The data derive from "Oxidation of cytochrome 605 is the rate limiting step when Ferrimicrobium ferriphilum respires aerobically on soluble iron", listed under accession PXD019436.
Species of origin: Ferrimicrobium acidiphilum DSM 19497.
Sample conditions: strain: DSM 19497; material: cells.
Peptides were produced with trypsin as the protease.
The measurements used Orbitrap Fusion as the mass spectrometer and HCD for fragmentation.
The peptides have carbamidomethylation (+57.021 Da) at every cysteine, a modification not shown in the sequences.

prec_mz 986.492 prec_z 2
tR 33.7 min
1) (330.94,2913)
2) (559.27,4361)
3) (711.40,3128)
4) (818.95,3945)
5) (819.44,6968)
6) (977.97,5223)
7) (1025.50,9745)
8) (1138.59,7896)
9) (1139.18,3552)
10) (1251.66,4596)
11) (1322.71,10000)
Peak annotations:
* 1025.50 = y9+
* 1138.59 = y10+
* 1251.66 = y11+
* 1322.71 = y12+
* 711.40 = y13++
* 818.95 = y16++
* 977.97 = parent-NH3++
Putative IDs:
* GYDSAGVAIIHDGELEVAR (90%)
Chemical formula: C85H134N24O30 | Calculated mass: 1970.9698 Da | Bonds covered: 6 of 18 | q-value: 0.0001 | Source protein: Glutamine--fructose-6-phosphate aminotransferase [isomerizing] (glmS, A0A0D8FXR3) | Residues: 28-46 | Observed mass: 1970.969 Da